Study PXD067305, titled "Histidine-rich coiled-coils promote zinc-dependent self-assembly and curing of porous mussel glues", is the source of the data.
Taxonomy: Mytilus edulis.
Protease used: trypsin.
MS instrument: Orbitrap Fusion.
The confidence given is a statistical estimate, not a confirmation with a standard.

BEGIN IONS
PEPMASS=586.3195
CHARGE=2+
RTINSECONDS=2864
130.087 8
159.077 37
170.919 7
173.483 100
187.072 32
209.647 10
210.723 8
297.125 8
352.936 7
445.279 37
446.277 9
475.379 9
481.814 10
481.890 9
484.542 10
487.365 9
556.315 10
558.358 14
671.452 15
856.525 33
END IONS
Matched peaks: 445.28: y4, 558.36: y5 +L, 671.45: y6 +L, 856.53: y8 +GQ, 187.07: b2 +DA, 130.09: y1-NH3, 159.08: a2
Hits:
#1 DAEGQLLGLQK (99%)
Precursor mass error: -0.0 ppm; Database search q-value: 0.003; Source protein: LMNB (MEDL_6454, A0A8S3Q6R0); Location: 148-158; Protein's organism: Mytilus edulis; Neutral mass: 1170.624 Da; Order not fixed by the main ion series: D1-A2, G4-Q5, G8-K11